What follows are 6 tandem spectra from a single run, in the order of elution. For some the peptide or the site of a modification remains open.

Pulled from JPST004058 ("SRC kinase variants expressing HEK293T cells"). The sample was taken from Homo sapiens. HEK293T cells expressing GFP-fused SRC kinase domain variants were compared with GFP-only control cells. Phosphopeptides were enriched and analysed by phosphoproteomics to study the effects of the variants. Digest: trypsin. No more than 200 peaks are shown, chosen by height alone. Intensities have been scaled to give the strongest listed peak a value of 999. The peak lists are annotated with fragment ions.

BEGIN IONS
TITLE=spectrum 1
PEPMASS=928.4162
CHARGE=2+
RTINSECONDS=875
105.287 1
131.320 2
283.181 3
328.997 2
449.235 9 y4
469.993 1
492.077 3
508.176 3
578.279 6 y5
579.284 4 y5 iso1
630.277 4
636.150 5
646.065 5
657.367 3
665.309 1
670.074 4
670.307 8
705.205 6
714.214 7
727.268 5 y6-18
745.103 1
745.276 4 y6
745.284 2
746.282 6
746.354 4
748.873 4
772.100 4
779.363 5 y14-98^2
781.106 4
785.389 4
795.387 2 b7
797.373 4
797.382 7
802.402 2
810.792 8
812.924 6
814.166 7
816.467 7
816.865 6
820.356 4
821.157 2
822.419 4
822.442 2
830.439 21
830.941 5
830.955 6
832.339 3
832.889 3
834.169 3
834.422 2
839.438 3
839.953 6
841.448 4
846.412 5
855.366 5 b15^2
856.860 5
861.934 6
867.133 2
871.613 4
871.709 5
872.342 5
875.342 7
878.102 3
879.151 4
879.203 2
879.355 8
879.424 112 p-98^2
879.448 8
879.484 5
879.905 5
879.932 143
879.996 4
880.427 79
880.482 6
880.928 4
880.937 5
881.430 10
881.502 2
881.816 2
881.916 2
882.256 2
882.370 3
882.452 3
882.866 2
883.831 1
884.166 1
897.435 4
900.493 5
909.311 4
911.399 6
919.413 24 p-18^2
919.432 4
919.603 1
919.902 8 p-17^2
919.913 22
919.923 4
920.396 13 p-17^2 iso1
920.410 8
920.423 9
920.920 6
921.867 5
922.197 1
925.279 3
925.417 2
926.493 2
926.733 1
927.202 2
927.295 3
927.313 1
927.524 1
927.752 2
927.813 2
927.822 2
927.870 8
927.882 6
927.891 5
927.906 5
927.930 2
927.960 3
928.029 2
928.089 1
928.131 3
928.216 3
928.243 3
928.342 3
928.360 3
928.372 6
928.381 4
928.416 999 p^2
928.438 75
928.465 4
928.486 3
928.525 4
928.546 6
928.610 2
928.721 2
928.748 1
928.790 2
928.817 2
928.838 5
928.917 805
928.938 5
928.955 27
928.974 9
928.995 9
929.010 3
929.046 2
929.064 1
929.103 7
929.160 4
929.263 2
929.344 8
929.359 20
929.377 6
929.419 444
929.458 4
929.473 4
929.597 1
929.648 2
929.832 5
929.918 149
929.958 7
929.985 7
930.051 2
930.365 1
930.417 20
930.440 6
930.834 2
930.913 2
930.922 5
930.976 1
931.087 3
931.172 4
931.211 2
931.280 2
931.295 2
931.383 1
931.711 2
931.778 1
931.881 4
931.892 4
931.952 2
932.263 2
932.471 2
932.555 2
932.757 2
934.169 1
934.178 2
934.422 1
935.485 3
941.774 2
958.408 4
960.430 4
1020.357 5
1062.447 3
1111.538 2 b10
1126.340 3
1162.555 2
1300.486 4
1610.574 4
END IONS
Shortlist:
- LSS[+79.9663]LRASTSKS[+79.9663]ESSQK | 0.30
- LSSLRASTS[+79.9663]KS[+79.9663]ESSQK | 0.25
- LSSLRAS[+79.9663]TSKS[+79.9663]ESSQK | 0.15
- LS[+79.9663]SLRASTSKS[+79.9663]ESSQK | 0.05
The peaks do not settle the modification site.

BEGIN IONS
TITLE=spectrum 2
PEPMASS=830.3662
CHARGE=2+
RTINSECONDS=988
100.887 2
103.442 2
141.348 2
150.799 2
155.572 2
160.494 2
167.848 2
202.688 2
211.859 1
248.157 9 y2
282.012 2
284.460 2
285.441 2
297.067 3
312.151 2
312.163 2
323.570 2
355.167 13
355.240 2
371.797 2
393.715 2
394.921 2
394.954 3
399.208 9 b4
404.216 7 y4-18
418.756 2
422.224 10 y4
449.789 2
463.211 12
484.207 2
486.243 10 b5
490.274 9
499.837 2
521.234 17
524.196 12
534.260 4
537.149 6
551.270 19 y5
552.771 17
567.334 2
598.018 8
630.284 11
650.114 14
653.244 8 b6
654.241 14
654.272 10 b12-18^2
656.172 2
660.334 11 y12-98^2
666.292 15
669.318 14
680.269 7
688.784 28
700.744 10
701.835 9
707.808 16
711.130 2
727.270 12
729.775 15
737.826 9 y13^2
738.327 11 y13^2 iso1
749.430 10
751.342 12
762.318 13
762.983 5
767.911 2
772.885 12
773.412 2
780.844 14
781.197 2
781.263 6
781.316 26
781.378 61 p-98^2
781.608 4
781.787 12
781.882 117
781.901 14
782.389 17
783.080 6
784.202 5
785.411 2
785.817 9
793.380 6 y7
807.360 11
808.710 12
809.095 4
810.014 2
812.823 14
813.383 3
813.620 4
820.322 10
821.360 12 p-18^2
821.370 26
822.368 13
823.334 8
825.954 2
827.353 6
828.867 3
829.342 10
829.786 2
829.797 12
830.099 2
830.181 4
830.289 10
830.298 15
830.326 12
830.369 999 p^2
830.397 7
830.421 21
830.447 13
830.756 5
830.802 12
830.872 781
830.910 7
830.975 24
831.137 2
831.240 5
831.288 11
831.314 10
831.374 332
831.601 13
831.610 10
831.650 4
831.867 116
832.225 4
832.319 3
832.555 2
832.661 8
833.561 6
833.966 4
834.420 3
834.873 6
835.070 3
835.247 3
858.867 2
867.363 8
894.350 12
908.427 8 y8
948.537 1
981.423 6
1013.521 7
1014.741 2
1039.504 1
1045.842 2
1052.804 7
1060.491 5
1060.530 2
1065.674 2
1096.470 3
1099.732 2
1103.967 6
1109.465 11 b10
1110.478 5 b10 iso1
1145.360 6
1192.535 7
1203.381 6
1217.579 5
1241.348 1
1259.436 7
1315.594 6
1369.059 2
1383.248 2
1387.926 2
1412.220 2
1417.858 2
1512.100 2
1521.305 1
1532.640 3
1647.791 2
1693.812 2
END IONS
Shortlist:
- GQGRSS[+79.9663]VDLEESSTK | 0.90
- GQGRS[+79.9663]SVDLEESSTK | 0.05
The peaks do not settle the modification site.

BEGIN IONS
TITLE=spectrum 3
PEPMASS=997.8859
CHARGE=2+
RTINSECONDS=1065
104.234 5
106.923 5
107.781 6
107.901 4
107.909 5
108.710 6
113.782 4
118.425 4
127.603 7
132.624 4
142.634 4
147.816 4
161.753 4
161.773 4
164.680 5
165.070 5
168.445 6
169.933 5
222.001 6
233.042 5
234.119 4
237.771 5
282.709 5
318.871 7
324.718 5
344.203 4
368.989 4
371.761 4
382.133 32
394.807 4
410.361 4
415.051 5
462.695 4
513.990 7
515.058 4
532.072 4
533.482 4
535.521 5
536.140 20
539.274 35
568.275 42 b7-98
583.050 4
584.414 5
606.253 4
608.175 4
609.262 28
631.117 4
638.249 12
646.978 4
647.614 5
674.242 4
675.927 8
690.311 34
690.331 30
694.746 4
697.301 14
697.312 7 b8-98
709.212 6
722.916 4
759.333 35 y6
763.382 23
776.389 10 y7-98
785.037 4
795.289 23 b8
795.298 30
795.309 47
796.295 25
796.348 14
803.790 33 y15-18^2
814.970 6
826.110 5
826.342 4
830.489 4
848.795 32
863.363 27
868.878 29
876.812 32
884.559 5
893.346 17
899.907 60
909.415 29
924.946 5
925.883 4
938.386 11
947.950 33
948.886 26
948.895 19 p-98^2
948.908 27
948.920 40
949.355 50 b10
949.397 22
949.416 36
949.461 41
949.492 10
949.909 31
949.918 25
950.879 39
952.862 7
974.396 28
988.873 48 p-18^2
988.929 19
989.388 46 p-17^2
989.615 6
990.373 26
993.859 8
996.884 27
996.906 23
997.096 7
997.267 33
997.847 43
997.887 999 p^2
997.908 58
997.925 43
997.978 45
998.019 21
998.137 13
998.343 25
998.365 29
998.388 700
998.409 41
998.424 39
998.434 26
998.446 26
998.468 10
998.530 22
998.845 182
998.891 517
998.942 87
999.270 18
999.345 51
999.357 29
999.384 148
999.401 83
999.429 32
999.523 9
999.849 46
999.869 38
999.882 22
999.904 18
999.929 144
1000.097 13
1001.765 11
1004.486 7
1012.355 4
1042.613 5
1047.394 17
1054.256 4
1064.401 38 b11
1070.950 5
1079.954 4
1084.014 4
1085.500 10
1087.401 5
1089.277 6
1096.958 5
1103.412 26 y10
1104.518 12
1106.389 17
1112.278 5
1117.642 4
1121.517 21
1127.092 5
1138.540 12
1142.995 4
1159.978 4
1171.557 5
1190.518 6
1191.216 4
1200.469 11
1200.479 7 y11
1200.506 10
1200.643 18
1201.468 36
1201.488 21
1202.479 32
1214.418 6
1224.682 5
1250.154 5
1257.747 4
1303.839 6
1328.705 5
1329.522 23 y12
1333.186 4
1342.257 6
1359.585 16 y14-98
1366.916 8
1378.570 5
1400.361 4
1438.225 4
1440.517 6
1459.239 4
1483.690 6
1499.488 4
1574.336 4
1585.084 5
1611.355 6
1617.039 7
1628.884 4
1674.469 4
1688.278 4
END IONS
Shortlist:
- AGLES[+79.9663]GAEPGDGDSDT[+79.9663]TKK | 0.35
- AGLES[+79.9663]GAEPGDGDS[+79.9663]DTTKK | 0.30
- AGLES[+79.9663]GAEPGDGDSDTT[+79.9663]KK | 0.25
The peaks do not settle the modification site.

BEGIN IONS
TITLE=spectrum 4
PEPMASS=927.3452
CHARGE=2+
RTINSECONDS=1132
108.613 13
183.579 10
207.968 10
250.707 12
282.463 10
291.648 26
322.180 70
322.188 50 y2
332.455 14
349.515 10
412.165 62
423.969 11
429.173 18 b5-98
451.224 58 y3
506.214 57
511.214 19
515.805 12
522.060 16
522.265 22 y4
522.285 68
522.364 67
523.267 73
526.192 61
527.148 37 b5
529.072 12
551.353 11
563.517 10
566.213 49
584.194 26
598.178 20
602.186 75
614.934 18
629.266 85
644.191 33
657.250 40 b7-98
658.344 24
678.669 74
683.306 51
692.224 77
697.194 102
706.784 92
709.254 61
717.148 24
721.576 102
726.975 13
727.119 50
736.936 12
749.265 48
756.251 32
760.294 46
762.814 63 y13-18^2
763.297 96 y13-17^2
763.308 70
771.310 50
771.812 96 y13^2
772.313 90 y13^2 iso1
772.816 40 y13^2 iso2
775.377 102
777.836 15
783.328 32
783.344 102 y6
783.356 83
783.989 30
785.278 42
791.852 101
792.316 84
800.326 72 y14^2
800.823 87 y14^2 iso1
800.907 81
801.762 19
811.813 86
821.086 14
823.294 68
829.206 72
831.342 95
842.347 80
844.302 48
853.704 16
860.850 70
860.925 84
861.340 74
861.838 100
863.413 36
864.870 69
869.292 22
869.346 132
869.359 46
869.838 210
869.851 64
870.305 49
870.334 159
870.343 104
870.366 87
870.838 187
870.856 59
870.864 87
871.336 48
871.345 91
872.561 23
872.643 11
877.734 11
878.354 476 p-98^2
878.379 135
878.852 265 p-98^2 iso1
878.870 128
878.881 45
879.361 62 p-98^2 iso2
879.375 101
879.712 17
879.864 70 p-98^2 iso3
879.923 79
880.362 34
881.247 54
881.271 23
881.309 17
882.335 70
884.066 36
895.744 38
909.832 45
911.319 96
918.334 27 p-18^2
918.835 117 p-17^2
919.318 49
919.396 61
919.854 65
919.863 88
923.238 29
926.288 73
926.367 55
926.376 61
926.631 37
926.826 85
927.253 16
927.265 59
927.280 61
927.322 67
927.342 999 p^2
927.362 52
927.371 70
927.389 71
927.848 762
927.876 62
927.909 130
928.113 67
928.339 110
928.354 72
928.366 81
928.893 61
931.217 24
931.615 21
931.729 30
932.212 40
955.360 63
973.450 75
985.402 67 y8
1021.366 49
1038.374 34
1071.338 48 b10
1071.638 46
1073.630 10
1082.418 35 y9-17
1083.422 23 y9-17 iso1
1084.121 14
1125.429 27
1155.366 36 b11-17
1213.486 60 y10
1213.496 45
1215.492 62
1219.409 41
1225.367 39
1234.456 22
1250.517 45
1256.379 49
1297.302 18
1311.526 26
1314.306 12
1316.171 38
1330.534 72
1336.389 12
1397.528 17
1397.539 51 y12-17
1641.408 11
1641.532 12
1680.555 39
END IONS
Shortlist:
- S[+79.9663]SGQSNNNSDTC[+57.0215]AEFR | 0.45
- SS[+79.9663]GQSNNNSDTC[+57.0215]AEFR | 0.40
- SSGQS[+79.9663]NNNSDTC[+57.0215]AEFR | 0.10
The peaks do not settle the modification site.

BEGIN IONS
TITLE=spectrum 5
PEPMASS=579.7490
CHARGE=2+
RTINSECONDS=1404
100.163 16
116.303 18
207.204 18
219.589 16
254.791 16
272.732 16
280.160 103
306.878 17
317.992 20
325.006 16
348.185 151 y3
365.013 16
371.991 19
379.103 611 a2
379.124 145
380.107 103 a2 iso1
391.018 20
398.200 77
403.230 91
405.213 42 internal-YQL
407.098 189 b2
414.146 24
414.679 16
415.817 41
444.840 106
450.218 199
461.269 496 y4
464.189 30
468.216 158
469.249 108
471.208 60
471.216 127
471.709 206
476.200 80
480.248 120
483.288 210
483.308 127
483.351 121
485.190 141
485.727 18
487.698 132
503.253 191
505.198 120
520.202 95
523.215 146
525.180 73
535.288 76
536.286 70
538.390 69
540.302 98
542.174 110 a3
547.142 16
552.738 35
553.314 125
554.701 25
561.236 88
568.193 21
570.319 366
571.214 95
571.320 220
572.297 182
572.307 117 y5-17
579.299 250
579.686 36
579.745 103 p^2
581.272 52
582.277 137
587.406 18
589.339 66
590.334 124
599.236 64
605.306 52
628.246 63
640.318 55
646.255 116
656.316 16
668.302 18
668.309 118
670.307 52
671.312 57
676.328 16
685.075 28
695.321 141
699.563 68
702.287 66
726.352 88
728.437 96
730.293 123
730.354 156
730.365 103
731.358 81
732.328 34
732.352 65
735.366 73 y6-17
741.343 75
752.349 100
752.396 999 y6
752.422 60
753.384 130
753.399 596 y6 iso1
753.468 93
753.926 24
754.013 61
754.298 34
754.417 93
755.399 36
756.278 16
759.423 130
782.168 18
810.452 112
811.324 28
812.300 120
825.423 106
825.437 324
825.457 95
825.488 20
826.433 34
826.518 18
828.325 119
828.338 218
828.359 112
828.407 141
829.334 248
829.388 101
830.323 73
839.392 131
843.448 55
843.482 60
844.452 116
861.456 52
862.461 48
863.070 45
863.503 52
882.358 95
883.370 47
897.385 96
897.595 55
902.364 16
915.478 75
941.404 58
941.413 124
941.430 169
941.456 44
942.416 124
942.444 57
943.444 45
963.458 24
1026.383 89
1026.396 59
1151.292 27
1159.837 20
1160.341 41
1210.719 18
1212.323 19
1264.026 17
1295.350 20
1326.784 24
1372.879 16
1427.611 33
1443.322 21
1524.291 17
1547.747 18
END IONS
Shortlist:
- YY[+79.9663]YQLNSK | 0.80
- Y[+79.9663]YYQLNSK | 0.15
The peaks do not settle the modification site.

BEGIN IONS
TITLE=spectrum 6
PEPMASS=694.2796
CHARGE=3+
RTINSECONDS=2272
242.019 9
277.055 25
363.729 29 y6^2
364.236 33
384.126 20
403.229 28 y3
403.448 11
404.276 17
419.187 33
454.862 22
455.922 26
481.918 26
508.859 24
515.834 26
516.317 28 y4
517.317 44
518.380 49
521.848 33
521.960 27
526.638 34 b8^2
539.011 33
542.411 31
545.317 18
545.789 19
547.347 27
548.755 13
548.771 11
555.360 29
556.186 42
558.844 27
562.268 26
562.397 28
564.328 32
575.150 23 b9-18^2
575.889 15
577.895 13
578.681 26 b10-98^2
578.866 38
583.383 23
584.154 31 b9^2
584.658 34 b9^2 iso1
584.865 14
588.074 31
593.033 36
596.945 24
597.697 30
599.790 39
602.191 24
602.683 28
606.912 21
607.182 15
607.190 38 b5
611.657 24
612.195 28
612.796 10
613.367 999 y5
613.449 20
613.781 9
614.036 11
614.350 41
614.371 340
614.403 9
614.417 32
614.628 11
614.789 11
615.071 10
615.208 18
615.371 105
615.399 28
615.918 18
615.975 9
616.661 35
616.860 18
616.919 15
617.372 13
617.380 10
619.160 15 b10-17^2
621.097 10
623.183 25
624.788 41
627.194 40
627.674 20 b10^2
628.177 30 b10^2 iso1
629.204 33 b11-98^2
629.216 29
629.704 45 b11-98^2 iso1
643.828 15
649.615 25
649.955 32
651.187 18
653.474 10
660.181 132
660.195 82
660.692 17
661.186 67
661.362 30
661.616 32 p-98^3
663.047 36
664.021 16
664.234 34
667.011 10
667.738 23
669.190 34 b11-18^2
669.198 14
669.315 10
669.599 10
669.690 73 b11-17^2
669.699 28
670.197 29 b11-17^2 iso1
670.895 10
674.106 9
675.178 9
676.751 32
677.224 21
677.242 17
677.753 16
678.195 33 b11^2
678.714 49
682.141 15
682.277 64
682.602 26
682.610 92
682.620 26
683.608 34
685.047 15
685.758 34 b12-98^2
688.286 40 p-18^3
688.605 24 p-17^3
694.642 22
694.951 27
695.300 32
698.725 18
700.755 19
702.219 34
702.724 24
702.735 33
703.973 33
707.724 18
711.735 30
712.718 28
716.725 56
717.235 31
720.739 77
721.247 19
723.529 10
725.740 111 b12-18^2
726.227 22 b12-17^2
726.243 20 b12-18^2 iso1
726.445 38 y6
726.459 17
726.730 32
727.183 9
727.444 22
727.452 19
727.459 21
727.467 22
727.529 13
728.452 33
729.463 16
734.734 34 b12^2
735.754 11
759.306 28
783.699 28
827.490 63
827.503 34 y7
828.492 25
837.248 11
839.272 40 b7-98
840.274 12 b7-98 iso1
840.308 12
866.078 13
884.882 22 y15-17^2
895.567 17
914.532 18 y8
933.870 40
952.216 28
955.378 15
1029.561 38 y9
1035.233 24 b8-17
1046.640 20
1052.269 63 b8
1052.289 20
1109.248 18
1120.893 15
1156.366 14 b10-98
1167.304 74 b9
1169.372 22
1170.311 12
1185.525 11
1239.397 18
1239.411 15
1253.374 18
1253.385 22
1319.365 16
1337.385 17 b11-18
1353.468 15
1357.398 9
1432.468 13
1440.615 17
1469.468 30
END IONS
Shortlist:
- S[+79.9663]QSSHS[+79.9663]YDDSTLPLIDR | 0.40
- S[+79.9663]QSSHSY[+79.9663]DDSTLPLIDR | 0.20
- SQS[+79.9663]SHS[+79.9663]YDDSTLPLIDR | 0.10
- SQSS[+79.9663]HS[+79.9663]YDDSTLPLIDR | 0.05
The peaks do not settle the modification site.